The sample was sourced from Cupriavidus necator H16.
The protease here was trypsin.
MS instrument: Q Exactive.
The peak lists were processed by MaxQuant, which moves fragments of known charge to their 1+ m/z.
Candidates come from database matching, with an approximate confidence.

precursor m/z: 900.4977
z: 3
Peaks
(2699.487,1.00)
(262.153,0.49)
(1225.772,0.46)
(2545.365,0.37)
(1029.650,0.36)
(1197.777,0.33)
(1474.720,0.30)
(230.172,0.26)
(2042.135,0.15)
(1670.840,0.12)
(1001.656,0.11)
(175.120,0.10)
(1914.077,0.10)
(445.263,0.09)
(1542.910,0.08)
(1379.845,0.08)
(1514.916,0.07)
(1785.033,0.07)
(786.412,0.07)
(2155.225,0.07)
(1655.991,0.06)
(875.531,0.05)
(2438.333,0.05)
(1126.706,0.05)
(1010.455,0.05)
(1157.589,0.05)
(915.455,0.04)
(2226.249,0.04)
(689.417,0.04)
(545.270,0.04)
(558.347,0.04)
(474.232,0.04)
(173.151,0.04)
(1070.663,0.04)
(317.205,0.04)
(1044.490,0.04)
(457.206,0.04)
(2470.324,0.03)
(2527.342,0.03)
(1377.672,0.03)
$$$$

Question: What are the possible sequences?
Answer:
- [TMT6plex]-SGAIGGK[TMT6plex]PVPGYLEEAGIAPDSR [0.99]

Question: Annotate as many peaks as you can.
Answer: 2699.487 (p); 262.153 (y2); 1225.772 (b9); 1029.650 (b7); 1197.777 (a9); 1474.720 (y14); 230.172 (cleaved tag); 2042.135 (b17); 1670.840 (y16); 1001.656 (a7); 175.120 (y1); 1914.077 (b15); 445.263 (b3); 1542.910 (b12); 1379.845 (b11); 1514.916 (a12); 1785.033 (b14); 786.412 (y8); 2155.225 (b18); 1655.991 (b13); 2438.333 (b21); 1126.706 (b8); 1157.589 (y11); 915.455 (y9); 2226.249 (b19); 545.270 (y5); 558.347 (b4); 474.232 (y4); 317.205 (b1); 1044.490 (y10); 457.206 (y4-NH3); 1377.672 (y13)

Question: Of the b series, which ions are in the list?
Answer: b1, b3, b4, b7, b8, b9, b11, b12, b13, b14, b15, b17, b18, b19 and b21.

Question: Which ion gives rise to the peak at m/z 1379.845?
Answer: Peak m/z 1379.845 -> b11: the first 11 residues (SGAIGGKPVPG), charge 1+.

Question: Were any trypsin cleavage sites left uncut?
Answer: Count: 0.